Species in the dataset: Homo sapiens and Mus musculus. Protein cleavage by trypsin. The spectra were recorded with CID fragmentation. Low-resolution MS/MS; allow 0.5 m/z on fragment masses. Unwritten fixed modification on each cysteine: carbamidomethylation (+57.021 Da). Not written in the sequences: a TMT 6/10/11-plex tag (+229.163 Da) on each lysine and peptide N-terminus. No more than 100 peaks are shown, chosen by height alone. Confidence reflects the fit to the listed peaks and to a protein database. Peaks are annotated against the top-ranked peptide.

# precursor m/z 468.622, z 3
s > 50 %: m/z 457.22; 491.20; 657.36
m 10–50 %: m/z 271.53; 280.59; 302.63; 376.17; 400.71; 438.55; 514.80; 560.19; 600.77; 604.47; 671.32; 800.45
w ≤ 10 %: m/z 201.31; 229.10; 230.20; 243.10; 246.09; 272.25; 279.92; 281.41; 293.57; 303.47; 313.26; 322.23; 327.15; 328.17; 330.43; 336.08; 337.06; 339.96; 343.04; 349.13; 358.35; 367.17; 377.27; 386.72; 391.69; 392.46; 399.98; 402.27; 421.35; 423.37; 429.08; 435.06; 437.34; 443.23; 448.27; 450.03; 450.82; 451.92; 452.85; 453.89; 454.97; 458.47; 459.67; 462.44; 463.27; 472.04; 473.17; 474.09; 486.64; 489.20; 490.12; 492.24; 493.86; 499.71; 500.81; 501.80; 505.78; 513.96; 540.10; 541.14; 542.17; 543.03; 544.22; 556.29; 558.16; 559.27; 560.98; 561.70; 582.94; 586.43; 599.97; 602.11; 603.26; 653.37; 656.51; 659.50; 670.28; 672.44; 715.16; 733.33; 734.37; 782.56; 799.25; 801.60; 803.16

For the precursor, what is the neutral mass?
Taking the proton mass 1.00728 off the m/z and then multiplying by 3 gives 1402.844 Da.

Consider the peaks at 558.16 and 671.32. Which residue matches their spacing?
The difference is 113.16, which corresponds to leucine or isoleucine (L/I), residue mass 113.08.

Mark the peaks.
376.17	y1
491.20	y2
604.47	y3
302.63	y3++
733.33	y4
367.17	y4++
558.16	b3
671.32	b4
336.08	b4++
800.45	b5
400.71	b5++
457.22	b6++
514.80	b7++
473.17	y2-H2O
327.15	b4-H2O++
505.78	b7-H2O++
377.27	y1 isotope
474.09	y2-H2O isotope
492.24	y2 isotope
672.44	b4 isotope
734.37	y4 isotope
801.60	b5 isotope

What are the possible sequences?
IQSLELDK
Reliability: 98%

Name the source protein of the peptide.
Arf-GAP with SH3 domain, ANK repeat and PH domain-containing protein 1 (ASAP1, Q9ULH1, Homo sapiens), residues 491 to 498 (shared; other genes: 1).

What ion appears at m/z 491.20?
It is y2 at m/z 491.20: the last 2 residues (DK), charge 1+.